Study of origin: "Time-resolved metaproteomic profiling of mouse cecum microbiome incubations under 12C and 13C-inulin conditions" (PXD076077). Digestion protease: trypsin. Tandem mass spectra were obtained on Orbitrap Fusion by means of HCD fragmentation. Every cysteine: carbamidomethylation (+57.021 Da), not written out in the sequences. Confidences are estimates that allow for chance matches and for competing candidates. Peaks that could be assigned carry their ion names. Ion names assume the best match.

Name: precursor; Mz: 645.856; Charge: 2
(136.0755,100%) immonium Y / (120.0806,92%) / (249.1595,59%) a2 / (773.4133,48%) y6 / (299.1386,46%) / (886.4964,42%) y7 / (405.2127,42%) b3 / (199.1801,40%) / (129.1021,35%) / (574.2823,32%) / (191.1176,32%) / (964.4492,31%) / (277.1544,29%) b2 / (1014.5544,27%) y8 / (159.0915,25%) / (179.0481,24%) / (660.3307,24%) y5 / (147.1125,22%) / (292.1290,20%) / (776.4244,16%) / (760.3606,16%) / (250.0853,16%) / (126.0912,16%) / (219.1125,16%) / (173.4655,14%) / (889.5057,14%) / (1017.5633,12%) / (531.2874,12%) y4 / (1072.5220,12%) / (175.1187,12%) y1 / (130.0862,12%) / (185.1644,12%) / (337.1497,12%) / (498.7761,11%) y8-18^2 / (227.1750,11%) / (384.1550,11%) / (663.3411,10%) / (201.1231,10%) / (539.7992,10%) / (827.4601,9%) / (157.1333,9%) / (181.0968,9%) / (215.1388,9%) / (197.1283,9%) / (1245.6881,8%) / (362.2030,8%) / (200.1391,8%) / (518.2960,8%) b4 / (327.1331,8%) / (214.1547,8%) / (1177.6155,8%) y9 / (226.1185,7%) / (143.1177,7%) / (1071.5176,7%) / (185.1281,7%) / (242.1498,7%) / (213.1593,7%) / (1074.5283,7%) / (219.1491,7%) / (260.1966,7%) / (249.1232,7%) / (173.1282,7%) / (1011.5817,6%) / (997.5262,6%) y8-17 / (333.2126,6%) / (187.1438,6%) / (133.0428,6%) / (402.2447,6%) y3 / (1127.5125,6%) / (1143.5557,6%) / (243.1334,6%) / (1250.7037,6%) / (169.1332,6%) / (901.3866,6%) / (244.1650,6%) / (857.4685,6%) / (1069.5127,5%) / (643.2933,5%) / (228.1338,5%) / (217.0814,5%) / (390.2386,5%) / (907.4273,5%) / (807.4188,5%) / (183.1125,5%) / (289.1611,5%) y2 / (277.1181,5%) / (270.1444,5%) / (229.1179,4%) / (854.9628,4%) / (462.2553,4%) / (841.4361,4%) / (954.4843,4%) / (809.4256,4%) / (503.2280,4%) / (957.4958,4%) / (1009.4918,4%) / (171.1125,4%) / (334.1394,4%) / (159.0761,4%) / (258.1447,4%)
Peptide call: IYQIIEEINR [99%]
Theoretical neutral mass: 1289.6980 Da
Matched intensity: 31%
Cleavages seen: 9 of 9
Observed mass: 1289.697 Da
Order taken from the database: none